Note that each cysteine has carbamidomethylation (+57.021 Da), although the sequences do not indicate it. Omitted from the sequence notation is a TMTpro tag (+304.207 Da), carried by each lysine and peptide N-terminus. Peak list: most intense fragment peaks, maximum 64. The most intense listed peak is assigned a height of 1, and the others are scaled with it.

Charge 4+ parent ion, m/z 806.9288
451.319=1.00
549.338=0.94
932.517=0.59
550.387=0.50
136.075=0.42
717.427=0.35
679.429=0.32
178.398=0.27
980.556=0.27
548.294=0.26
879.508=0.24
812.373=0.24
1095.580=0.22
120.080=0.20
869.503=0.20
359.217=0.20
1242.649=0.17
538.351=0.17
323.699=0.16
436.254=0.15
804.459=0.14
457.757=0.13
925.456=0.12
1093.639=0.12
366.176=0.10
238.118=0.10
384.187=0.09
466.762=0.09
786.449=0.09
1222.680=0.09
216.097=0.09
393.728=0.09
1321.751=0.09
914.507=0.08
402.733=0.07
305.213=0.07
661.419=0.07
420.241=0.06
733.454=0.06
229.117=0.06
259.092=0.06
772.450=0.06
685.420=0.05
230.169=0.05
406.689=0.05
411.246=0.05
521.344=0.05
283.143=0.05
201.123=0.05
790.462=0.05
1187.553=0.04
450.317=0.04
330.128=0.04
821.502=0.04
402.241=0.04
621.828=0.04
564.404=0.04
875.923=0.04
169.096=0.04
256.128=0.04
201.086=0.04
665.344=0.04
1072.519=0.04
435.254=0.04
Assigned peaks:
- y1, 451.32
- b2, 549.34
- b6, 932.52
- y2, 550.39
- immonium Y, 136.08
- b4, 717.43
- y3, 679.43
- y6, 980.56
- y5, 879.51
- b7, 1095.58
- immonium F, 120.08
- b8, 1242.65
- b1, 436.25
- b5, 804.46
- y7, 1093.64
- internal PAS-H2O, 238.12
- internal PASQ, 384.19
- b5-H2O, 786.45
- y8, 1222.68
- internal SQ, 216.10
- y9, 1321.75
- b6-H2O, 914.51
- whole tag, 305.21
- y3-H2O, 661.42
- internal VE, 229.12
- internal EE, 259.09
- a2, 521.34
- internal VE-CO, 201.12
- y4-H2O, 790.46
- internal AEE, 330.13
- internal PA, 169.10
- internal PAS, 256.13
- internal AE, 201.09
Top hit: MIPASQYFSTGETSVVELTAEEVK
Probability: 99%
Mods: only the fixed ones | Elemental formula: C131[13C]14H232N28[15N]4O47S | Precursor error: +1.3 ppm | Bonds covered: 15 of 23 | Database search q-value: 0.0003 | Protein match: Mitochondrial 10-formyltetrahydrofolate dehydrogenase (ALDH1L2, Q3SY69) | Position in protein: 320-343 | Taxon: Homo sapiens | Neutral mass: 3223.686 Da

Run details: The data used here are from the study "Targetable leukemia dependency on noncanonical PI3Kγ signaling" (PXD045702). Organism(s): Homo sapiens. Urea lysis, reduction/alkylation, LysC/trypsin digestion, TMTpro-18plex labelling, Fe-NTA phosphopeptide enrichment (mini-phos), StageTip desalting; nanoLC on Accucore C18 column, Orbitrap Fusion Lumos with FAIMSpro, high-resolution MS2. Experimental condition: extract: phosphopeptide enrichment (Fe-NTA). The proteins had been digested by trypsin. Fragmentation by HCD; spectra measured on Orbitrap Fusion Lumos.